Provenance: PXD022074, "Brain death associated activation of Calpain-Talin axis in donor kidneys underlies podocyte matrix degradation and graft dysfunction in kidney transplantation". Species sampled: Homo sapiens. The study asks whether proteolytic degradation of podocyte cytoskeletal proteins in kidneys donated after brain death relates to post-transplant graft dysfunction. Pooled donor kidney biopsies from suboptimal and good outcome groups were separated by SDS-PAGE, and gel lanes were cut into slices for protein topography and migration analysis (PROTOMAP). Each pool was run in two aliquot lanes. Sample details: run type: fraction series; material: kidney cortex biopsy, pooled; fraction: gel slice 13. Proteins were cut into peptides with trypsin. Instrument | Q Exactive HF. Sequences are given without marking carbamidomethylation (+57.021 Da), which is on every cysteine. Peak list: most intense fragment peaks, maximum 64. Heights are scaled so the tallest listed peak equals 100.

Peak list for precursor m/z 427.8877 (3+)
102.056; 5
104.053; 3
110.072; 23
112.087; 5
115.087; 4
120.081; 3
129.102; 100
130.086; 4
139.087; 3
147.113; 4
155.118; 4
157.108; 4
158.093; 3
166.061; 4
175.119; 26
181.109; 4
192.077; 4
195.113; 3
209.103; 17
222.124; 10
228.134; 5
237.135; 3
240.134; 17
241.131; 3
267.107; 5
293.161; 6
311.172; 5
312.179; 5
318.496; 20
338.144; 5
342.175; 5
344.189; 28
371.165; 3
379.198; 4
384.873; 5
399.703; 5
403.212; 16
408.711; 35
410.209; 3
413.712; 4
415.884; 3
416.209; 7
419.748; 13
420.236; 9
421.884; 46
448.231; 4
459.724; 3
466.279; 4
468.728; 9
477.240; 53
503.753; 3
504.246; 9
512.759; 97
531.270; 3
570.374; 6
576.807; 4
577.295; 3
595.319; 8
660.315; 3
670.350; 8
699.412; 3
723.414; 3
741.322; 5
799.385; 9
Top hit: EKAHEGARPMR
Match confidence: high, 99%
Mods: none
Elemental formula: C52H88N20O16S
Explained intensity: 66%
Bonds covered: 7 of 10
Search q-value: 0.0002
Peak labels: y1 (175.119), y3 (403.212), y6 2+ (344.189), y7 2+ (408.711), y8 2+ (477.240), y8 3+ (318.496), y9 2+ (512.759), y9 3+ (342.175), y10 2+ (576.807), y10 3+ (384.873), y1-H2O (157.108), y1-NH3 (158.093), y6-NH3 (670.350), y7-NH3 (799.385), y7-H2O 2+ (399.703), y8-NH3 2+ (468.728), y9-H2O 2+ (503.753), y9-NH3 2+ (504.246), b2-H2O (240.134), b3-H2O (311.172), b4-H2O (448.231), a1 (102.056), p-H2O 3+ (421.884), internal AH-CO (181.109), internal AH (209.103), internal HE (267.107), internal AHE (338.144), Imm-M (104.053), Imm-H (110.072), Imm-R-NH3 (112.087)